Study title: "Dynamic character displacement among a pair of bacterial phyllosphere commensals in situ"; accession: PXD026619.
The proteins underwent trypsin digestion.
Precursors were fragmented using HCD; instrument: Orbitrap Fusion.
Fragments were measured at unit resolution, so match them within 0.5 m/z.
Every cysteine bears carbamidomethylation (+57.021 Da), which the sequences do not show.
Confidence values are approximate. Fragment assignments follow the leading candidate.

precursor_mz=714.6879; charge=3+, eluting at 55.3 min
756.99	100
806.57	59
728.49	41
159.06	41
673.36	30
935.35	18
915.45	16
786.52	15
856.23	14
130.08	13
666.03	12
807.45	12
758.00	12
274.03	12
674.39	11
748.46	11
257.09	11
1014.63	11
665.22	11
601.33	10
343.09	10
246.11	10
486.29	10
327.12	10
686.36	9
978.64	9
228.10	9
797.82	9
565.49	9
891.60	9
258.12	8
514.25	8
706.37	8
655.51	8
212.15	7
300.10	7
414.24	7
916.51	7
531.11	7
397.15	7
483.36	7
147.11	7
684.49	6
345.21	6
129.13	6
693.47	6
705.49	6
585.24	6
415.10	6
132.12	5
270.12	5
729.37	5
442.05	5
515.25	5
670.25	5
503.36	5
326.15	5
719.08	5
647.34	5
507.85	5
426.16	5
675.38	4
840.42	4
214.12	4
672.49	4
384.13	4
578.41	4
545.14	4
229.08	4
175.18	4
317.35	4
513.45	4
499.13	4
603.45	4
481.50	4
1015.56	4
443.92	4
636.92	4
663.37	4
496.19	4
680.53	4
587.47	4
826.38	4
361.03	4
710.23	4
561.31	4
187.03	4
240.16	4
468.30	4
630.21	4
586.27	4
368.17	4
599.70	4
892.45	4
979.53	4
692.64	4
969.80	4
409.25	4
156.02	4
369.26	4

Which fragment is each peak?
y14++ at 756.99, y15++ at 806.57, y13++ at 728.49, imm W at 159.06, y6+ at 673.36, y18++ at 935.35, y8+ at 915.45, y7+ at 786.52, y16++ at 856.23, y1-NH3+ at 130.08, b2+ at 274.03, y6+ 13C at 674.39, y9+ at 1014.63, b3-H2O+ at 343.09, a2+ at 246.11, y13+++ at 486.29, y19++ at 978.64, y10++ at 565.49, y17++ at 891.60, y8+ 13C at 916.51, b5+ at 531.11, y1+ at 147.11, y9+ 13C at 1015.56, b3+ at 361.03, b6+ at 630.21

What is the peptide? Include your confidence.
WSSAVVGPNDDVEIPRGSEK
Reliability: 99%

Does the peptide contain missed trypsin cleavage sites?
Missed sites: 1, after R16.